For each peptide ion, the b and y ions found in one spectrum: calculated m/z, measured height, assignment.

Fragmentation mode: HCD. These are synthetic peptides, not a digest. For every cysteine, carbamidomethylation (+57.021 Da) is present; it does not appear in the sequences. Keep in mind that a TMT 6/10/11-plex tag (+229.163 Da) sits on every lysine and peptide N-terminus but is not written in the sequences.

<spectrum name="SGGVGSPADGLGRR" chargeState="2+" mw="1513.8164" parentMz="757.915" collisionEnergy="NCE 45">
<mz>175.12 317.20 331.22 374.22 431.25 501.33 530.31 558.35 587.34 670.86 674.37 771.42 841.46 842.46 957.48 985.52 1014.51 1127.59 1340.71</mz>
<intensity>100 18 2 10 35 2 18 18 25 3 30 3 1 4 18 2 9 2 5</intensity>
<ion>"y1+" "b1+" "y2+" "b2+" "b3+" "y4+" "b4+" "y5+" "b5+" "b13++" "b6+" "b7+" "y8+" "b8+" "b9+" "y10+" "b10+" "b11+" "b13+"</ion>
</spectrum>

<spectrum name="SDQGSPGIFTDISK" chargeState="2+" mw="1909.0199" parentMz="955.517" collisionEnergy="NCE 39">
<mz>317.20 376.28 432.23 463.31 560.29 576.39 603.85 617.31 691.42 704.34 792.47 801.39 858.42 939.53 971.50 1052.62 1109.64 1118.57 1206.69 1219.62 1293.73 1334.64 1350.75 1447.73 1478.81</mz>
<intensity>18 39 100 54 28 63 1 31 16 59 18 1 21 24 19 6 4 8 25 2 2 16 5 2 2</intensity>
<ion>"b1+" "y1+" "b2+" "y2+" "b3+" "y3+" "y9++" "b4+" "y4+" "b5+" "y5+" "b6+" "b7+" "y6+" "b8+" "y7+" "y8+" "b9+" "y9+" "b10+" "y10+" "b11+" "y11+" "b12+" "y12+"</ion>
</spectrum>

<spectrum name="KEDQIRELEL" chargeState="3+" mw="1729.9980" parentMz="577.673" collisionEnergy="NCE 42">
<mz>132.10 261.14 294.22 358.74 416.25 480.28 536.82 614.87 659.37 679.40 772.46 831.50 900.51 959.56 1015.54 1144.58</mz>
<intensity>17 4 8 13 100 60 19 3 10 4 5 3 31 4 6 5</intensity>
<ion>"y1+" "y2+" "b1++" "b2++" "b3++" "b4++" "b5++" "b6++" "y5+" "b7++" "y6+" "b3+" "y7+" "b4+" "y8+" "y9+"</ion>
</spectrum>